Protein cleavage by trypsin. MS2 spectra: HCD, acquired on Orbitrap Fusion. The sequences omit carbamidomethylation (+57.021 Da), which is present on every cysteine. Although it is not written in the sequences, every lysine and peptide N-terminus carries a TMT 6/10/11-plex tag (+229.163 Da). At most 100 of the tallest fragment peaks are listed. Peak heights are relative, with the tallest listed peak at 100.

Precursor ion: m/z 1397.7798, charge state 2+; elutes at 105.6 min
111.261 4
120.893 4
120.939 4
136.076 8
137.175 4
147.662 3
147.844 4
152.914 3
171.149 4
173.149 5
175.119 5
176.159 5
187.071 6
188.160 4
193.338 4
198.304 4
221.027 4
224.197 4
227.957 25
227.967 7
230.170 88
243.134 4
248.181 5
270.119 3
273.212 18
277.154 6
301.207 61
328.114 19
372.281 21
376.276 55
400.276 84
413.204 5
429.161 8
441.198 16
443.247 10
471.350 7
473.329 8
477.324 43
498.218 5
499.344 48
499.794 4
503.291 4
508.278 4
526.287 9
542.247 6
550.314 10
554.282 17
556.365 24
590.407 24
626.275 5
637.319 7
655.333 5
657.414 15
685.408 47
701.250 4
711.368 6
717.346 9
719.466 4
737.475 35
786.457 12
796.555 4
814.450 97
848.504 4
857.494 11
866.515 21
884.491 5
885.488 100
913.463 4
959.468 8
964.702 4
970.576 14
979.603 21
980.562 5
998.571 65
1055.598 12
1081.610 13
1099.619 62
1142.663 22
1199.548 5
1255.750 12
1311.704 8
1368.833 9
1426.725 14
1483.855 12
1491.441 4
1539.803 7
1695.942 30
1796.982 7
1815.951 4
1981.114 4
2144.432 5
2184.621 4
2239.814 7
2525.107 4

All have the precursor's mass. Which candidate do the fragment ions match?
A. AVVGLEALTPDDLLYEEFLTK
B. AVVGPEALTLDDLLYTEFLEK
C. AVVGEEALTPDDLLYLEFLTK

C

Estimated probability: 99%
Identified fragments: 136.076: Y immonium; 187.071: int(GE); 230.170: whole tag; 243.134: int(LE); 273.212: a1; 277.154: int(LY); 301.207: b1; 328.114: int(PDD); 372.281: a2; 376.276: y1; 400.276: b2; 429.161: int(TPDD); 441.198: int(PDDL); 471.350: a3; 477.324: y2; 499.344: b3; 554.282: int(PDDLL); 556.365: b4; 590.407: y3; 657.414: a5; 685.408: b5; 717.346: int(PDDLLY); 719.466: y4-18; 737.475: y4; 786.457: a6; 814.450: b6; 848.504: y5-18; 857.494: a7; 866.515: y5; 885.488: b7; 970.576: a8; 979.603: y6; 980.562: b8-18; 998.571: b8; 1081.610: b9-18; 1099.619: b9; 1142.663: y7; 1255.750: y8; 1311.704: b11; 1368.833: y9; 1426.725: b12; 1483.855: y10; 1539.803: b13; 1695.942: y12; 1796.982: y13; 1815.951: b15; 1981.114: y15